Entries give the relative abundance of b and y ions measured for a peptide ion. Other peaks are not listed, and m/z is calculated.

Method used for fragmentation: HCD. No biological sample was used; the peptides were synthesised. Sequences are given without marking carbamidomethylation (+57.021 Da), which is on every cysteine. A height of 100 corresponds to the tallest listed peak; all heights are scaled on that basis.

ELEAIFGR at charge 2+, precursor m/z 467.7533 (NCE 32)
175.119 14 y(1)
232.140 24 y(2)
243.134 21 b(2)
246.650 6 y(4)(2+)
282.169 1 y(5)(2+)
372.177 6 b(3)
379.209 100 y(3)
403.232 1 y(7)(2+)
443.214 3 b(4)
492.293 57 y(4)
563.330 74 y(5)
692.373 72 y(6)
805.457 3 y(7)

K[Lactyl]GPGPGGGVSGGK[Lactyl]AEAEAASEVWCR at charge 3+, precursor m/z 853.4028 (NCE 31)
175.119 100 y(1)
258.145 5 b(2)
312.161 12 b(7)(2+)
412.219 18 b(4)
489.727 5 y(8)(2+)
490.743 6 b(12)(2+)
509.272 3 b(5)
566.293 2 b(6)
589.767 13 y(10)(2+)
590.801 61 b(13)(2+)
626.320 26 b(14)(2+)
680.336 11 b(8)
690.841 14 b(15)(2+)
779.405 95 b(9)
790.881 10 b(17)(2+)
826.400 5 b(18)(2+)
866.437 14 b(10)
907.409 5 y(7)
923.458 10 b(11)
980.480 20 b(12)
1019.490 6 b(22)(2+)
1151.032 14 y(23)(2+)
1180.596 34 b(13)
1251.633 10 b(14)
1307.568 3 y(11)
1380.675 12 b(15)
1451.713 4 b(16)

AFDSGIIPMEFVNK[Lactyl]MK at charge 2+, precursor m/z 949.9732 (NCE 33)
147.113 4 y(1)
219.113 6 b(2)
278.153 4 y(2)
334.140 9 b(3)
421.172 3 b(4)
478.193 16 b(5)
478.269 8 y(3)
591.277 18 b(6)
592.312 23 y(4)
598.296 4 y(9)(2+)
691.381 7 y(5)
704.361 2 b(7)
838.449 11 y(6)
967.492 7 y(7)
1098.532 6 y(8)
1195.585 100 y(9)
1308.669 23 y(10)
1421.753 3 y(11)
1478.775 2 y(12)
1565.807 1 y(13)
1680.833 1 y(14)

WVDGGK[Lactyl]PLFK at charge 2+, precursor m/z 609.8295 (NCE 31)
147.113 50 y(1)
286.155 24 b(2)
294.181 26 y(2)
407.265 6 y(3)
458.203 1 b(4)
504.318 100 y(4)
515.225 5 b(5)
704.434 1 y(5)
715.341 6 b(6)
761.456 8 y(6)
818.477 23 y(7)
933.504 87 y(8)
1032.572 25 y(9)

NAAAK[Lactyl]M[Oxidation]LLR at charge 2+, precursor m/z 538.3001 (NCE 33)
175.119 45 y(1)
186.087 84 b(2)
257.124 45 b(3)
288.203 31 y(2)
328.162 6 b(4)
338.160 10 b(6)(2+)
374.723 18 y(5)(2+)
401.287 20 y(3)
410.241 16 y(6)(2+)
445.760 10 y(7)(2+)
481.279 2 y(8)(2+)
528.278 2 b(5)
548.323 41 y(4)
675.313 2 b(6)
748.439 47 y(5)
788.397 2 b(7)
819.476 95 y(6)
890.513 100 y(7)
961.550 8 y(8)

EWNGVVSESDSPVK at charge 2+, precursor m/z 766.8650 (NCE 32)
147.113 32 y(1)
246.181 3 y(2)
316.129 11 b(2)
343.234 37 y(3)
430.266 40 y(4)
523.772 1 y(10)(2+)
545.293 1 y(5)
586.262 12 b(5)
632.325 8 y(6)
685.330 3 b(6)
761.368 22 y(7)
848.400 54 y(8)
947.468 100 y(9)
1046.536 9 y(10)
1103.464 2 b(10)
1103.558 27 y(11)
1217.601 35 y(12)

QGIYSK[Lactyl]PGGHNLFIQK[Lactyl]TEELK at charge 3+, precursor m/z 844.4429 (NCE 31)
147.113 15 y(1)
186.087 29 b(2)
260.197 13 y(2)
299.171 36 b(3)
310.169 1 y(5)(2+)
375.195 2 b(6)(2+)
389.239 7 y(3)
410.227 1 y(6)(2+)
423.721 1 b(7)(2+)
462.235 1 b(4)
474.256 3 y(7)(2+)
518.282 9 y(4)
549.272 6 b(10)(2+)
619.330 8 y(5)
660.874 1 y(10)(2+)
662.836 1 b(12)(2+)
749.383 3 b(6)
786.425 5 y(12)(2+)
792.912 2 b(14)(2+)
814.936 1 y(13)(2+)
819.446 14 y(6)
843.446 2 y(14)(2+)
846.436 1 b(7)
891.973 100 y(15)(2+)
947.504 19 y(7)
960.479 1 b(9)
992.031 17 y(16)(2+)
1035.547 9 y(17)(2+)
1060.589 20 y(8)
1117.079 14 y(18)(2+)
1173.621 3 y(19)(2+)
1202.131 1 y(20)(2+)
1207.657 15 y(9)
1211.580 1 b(11)
1320.741 4 y(10)
1434.784 10 y(11)
1571.843 1 y(12)
1584.817 1 b(14)
1685.886 1 y(14)
1712.875 1 b(15)
1782.938 5 y(15)

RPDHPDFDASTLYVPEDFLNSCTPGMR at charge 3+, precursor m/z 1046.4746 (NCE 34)
175.119 17 y(1)
254.161 4 b(2)
359.667 5 b(6)(2+)
369.188 16 b(3)
460.234 21 y(4)
490.715 20 b(8)(2+)
506.247 14 b(4)
526.233 35 b(9)(2+)
561.281 4 y(5)
569.749 15 b(10)(2+)
620.273 22 b(11)(2+)
676.815 16 b(12)(2+)
718.327 6 b(6)
721.312 5 y(6)
758.347 11 b(13)(2+)
762.334 10 y(13)(2+)
807.881 6 b(14)(2+)
808.344 11 y(7)
922.387 24 y(8)
980.422 10 b(8)
1035.471 12 y(9)
1051.459 4 b(9)
1138.491 5 b(10)
1182.539 15 y(10)
1239.539 4 b(11)
1297.566 9 y(11)
1352.623 8 b(12)
1426.609 5 y(12)
1515.686 9 b(13)
1523.662 100 y(13)
1614.755 11 b(14)
1622.730 8 y(14)